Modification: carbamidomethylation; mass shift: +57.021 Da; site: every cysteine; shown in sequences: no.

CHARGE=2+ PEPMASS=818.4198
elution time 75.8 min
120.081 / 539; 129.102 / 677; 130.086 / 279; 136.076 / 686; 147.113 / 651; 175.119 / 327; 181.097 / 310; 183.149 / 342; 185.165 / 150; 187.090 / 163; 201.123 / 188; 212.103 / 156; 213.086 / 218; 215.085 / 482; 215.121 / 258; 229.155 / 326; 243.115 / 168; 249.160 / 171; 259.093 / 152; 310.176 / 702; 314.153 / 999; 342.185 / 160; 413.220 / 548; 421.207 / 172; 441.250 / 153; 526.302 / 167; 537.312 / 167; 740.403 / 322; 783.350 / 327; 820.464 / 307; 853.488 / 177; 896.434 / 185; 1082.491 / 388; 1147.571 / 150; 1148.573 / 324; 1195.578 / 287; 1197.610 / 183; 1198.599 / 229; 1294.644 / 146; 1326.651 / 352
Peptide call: none found
Observed mass: 1634.825 Da

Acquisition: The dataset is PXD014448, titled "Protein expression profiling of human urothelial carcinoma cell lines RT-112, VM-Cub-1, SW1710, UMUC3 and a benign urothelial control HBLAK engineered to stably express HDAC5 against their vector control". The sample was sourced from Homo sapiens. The sample: strain: VM-CUB-1; material: cultured cells; genotype: HDAC5 overexpression (lentiviral); health: urothelial carcinoma; medium: DMEM GlutaMAX with 10% fetal calf serum. The sample was digested using trypsin. Fragment spectra were generated by HCD and measured on Q Exactive.